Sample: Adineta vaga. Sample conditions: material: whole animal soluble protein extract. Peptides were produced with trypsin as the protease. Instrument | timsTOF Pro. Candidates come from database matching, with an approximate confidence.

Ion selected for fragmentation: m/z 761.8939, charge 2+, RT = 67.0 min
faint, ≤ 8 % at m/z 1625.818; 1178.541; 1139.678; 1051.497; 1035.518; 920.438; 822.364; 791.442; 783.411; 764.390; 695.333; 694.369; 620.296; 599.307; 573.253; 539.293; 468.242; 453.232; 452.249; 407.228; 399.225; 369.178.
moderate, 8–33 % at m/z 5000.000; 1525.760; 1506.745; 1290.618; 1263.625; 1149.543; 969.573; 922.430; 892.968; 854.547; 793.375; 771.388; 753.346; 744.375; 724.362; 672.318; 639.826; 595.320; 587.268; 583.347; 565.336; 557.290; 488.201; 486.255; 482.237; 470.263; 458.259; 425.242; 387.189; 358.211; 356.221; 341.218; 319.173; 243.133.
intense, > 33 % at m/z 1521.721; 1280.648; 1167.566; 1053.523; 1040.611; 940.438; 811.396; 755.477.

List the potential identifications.
EIINLESEIYGSR (very high, 99%)

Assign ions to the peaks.
y3 at 319.173; y4 at 482.237; y5 at 595.320; y6 at 724.362; y7 at 811.396; y8 at 940.438; y9 at 1053.523; y10 at 1167.566; y11 at 1280.648; b2 at 243.133; b3 at 356.221; b4 at 470.263; b5 at 583.347; y8-18 at 922.430; y9-18 at 1035.518; y11-17 at 1263.625; b4-18 at 452.249; b4-17 at 453.232; b5-18 at 565.336; internal IIN at 341.218

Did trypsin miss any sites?
No.